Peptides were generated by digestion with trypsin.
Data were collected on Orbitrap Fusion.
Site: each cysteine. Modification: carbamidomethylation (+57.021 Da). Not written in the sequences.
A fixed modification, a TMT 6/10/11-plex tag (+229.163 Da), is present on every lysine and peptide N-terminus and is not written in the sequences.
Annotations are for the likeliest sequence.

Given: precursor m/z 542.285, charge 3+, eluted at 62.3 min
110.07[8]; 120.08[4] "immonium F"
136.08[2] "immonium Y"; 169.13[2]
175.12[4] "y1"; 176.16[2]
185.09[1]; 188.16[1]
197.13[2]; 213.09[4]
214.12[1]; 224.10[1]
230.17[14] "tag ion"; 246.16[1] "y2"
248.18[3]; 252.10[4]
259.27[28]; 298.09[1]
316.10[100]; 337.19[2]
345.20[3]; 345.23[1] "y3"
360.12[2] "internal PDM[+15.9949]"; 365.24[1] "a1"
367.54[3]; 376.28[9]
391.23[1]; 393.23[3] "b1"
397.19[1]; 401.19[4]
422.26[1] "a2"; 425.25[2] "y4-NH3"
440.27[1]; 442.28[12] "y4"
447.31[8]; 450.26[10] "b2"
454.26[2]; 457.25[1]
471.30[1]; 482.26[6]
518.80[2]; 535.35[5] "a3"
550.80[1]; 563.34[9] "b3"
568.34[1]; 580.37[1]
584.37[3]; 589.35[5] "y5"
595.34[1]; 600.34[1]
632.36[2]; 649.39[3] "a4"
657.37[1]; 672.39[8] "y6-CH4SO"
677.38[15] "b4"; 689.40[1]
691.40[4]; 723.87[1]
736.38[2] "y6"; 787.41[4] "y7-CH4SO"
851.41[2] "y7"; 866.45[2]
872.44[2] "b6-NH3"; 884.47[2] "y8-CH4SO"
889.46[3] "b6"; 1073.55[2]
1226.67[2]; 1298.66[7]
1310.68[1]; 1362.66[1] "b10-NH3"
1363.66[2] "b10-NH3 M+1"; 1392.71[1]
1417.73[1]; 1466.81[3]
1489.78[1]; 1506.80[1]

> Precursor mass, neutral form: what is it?
In daltons, 1623.833, from (m/z − 1.00728) × 3.

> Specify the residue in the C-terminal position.
Arginine (R).

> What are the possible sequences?
YGLNPDM[+15.9949]FPVAR
Est. probability: 99%

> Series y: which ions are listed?
y1, y2, y3, y4, y5, y6 and y7.

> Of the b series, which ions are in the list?
b1, b2, b3, b4 and b6.

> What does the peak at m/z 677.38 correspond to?
m/z 677.38 is labelled b4, which refers to the first 4 residues (YGLN), charge 1+.

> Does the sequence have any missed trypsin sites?
No, none.